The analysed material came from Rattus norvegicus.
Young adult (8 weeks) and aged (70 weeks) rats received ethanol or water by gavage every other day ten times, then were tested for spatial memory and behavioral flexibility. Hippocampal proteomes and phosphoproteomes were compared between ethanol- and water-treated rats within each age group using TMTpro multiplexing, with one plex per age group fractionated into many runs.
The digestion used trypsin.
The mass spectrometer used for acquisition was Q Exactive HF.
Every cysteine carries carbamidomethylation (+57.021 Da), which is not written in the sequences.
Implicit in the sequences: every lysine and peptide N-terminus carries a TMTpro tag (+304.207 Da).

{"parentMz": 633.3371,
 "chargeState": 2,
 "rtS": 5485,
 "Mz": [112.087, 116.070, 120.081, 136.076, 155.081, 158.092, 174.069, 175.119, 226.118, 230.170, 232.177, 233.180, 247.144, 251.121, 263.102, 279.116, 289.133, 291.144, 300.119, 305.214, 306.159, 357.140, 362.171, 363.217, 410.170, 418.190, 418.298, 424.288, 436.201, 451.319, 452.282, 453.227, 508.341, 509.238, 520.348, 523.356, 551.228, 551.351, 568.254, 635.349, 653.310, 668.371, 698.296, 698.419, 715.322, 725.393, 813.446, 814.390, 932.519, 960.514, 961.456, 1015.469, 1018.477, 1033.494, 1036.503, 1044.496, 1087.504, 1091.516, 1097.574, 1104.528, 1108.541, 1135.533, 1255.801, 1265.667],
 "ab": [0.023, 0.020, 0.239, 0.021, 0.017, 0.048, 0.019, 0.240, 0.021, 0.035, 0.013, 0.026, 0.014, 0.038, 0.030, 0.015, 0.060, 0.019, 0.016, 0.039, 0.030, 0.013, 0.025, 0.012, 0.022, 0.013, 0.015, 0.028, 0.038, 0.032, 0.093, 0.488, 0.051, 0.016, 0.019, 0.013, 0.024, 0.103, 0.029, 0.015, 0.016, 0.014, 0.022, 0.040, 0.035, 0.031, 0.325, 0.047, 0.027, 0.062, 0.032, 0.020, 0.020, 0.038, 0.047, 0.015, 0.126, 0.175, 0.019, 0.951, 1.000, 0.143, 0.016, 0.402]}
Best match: FVFDFMR [confident]
Modifications: only the fixed ones
Elemental formula: C55[13C]7H89N11[15N]2O13S
Calculated mass: 1264.6599 Da
Intensity explained: 45%
Backbone bonds with an ion: 6 of 6
Measured neutral mass: 1264.660 Da
Order not fixed by the main ion series: none
Ions assigned: R-17 immonium 112.087; F immonium 120.081; y1-17 158.092; y1 175.119; y2-17 289.133; cleaved tag 305.214; y2 306.159; VFD internal 362.171; FDF internal 410.170; a1 424.288; y3-17 436.201; b1 452.282; y3 453.227; VFDF internal 509.238; a2 523.356; y4-17 551.228; b2 551.351; y4 568.254; y5-17 698.296; b3 698.419; y5 715.322; b4 813.446; y6 814.390; a5 932.519; b5 960.514; parent 1265.667